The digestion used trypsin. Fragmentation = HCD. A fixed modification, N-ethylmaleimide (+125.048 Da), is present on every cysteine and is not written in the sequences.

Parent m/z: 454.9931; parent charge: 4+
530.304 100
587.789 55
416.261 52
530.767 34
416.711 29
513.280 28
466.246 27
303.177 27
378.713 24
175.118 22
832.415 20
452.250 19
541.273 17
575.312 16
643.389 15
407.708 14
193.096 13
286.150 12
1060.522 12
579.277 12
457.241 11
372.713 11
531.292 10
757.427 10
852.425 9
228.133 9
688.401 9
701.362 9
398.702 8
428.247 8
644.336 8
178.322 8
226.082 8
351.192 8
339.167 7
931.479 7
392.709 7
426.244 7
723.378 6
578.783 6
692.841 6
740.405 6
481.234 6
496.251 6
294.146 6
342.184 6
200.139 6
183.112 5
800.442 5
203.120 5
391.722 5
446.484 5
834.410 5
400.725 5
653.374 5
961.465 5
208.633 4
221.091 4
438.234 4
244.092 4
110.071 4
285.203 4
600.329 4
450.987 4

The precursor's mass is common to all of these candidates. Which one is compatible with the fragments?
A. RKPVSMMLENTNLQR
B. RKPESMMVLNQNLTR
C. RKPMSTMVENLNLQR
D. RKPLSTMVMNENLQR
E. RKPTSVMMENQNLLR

(C)
Counting the matched b and y ions gives 8 for A, 2 for B, 18 for C, 8 for D and 11 for E.

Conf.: 99%
Matched peaks: 175.118 -> y1, 200.139 -> internal-NL-CO, 208.633 -> y3^2, 226.082 -> internal-EN-H2O, 228.133 -> internal-NL, 244.092 -> internal-EN, 285.203 -> b2, 286.150 -> y2-NH3, 303.177 -> y2, 342.184 -> b6-H2O^2, 351.192 -> b6^2, 407.708 -> b7-H2O^2, 416.261 -> y3, 416.711 -> b7^2, 457.241 -> b8-H2O^2, 466.246 -> b8^2, 513.280 -> y4-NH3, 530.304 -> y4, 530.767 -> b9^2, 578.783 -> b10-H2O^2, 579.277 -> b10-NH3^2, 587.789 -> b10^2, 600.329 -> b5, 643.389 -> y5, 644.336 -> b11^2, 692.841 -> b12-NH3^2, 740.405 -> y6-NH3, 757.427 -> y6, 832.415 -> b7, 931.479 -> b8, 1060.522 -> b9